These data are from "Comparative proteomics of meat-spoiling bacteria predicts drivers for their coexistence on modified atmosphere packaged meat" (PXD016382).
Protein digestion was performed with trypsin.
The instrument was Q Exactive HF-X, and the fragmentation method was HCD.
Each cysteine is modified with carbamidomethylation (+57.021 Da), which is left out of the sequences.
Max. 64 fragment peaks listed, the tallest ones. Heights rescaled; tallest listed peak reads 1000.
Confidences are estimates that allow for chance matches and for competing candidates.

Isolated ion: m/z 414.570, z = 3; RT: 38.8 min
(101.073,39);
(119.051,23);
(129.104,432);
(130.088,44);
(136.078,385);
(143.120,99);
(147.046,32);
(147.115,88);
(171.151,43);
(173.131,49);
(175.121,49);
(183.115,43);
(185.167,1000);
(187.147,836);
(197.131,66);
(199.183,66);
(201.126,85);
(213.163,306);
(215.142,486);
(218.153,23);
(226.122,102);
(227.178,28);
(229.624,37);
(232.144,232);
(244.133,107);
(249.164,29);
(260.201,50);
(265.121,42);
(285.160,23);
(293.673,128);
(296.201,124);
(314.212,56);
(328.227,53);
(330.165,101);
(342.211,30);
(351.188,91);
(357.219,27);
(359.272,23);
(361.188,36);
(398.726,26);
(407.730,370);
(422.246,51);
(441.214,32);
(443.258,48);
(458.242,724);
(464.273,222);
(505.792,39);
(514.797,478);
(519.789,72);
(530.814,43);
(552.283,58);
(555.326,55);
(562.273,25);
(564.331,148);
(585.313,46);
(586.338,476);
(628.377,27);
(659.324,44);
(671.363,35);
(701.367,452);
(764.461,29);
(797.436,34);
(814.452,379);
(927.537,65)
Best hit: YEGKEYLVLK
Confidence: highly likely
Modified residues: none
Elemental formula: C59H92N12O17
Calculated monoisotopic mass: 1240.6703 Da
Bond coverage: 4 of 9
Protein match: Co-chaperonin GroES (groES, A0A2R7ZWK1)
Protein positions: 76-85
Taxon: Carnobacterium divergens
Measured neutral mass: 1240.688 Da
Annotated peaks:
  147.115 y_1
  260.201 y_2
  359.272 y_3
  764.461 y_6
  130.088 y_1-NH3
  530.814 y_9-H2O++
  265.121 a_2
  136.078 immonium Y